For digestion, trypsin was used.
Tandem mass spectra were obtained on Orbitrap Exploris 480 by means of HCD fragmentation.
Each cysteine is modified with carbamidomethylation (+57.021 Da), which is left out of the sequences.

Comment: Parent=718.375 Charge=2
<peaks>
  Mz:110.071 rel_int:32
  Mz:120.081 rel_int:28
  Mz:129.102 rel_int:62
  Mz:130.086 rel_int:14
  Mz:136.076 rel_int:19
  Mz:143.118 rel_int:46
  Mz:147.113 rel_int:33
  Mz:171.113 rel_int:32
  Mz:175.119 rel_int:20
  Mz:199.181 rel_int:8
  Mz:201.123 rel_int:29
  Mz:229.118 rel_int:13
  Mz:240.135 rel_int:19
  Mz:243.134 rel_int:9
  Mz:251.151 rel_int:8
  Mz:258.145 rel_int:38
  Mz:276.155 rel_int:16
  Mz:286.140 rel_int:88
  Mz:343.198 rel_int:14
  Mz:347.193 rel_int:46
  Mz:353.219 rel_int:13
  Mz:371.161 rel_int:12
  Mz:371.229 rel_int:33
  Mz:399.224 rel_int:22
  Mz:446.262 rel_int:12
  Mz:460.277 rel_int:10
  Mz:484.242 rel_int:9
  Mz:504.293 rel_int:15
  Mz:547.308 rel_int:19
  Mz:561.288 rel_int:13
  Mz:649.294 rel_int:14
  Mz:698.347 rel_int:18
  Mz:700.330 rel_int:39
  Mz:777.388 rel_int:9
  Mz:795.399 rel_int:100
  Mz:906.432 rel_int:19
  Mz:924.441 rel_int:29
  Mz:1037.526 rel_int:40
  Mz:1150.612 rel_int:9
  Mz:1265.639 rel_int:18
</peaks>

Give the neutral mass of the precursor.
It comes to 1434.735 Da, via (m/z − 1.00728) × 2.

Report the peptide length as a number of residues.
A total of 13 residues.

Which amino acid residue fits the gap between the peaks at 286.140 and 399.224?
A gap of 113.084 fits leucine or isoleucine (L/I), residue mass 113.084.

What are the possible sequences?
1) AVDIIEPHDEGLK: 99%

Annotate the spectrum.
  110.071 immonium H
  129.102 y1-H2O
  130.086 y1-NH3
  143.118 a2
  147.113 y1
  171.113 b2
  201.123 internal DI-CO
  229.118 internal DI
  243.134 internal IE
  258.145 a3
  286.140 b3
  371.229 a4
  399.224 b4
  446.262 y4
  561.288 y5
  649.294 internal PHDEGL
  698.347 y6
  777.388 y7-H2O
  795.399 y7
  906.432 y8-H2O
  924.441 y8
  1037.526 y9
  1150.612 y10
  1265.639 y11

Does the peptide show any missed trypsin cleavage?
There are none.

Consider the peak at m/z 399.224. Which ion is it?
m/z 399.224 is identified as b4, representing the first 4 residues (AVDI), charge 1+.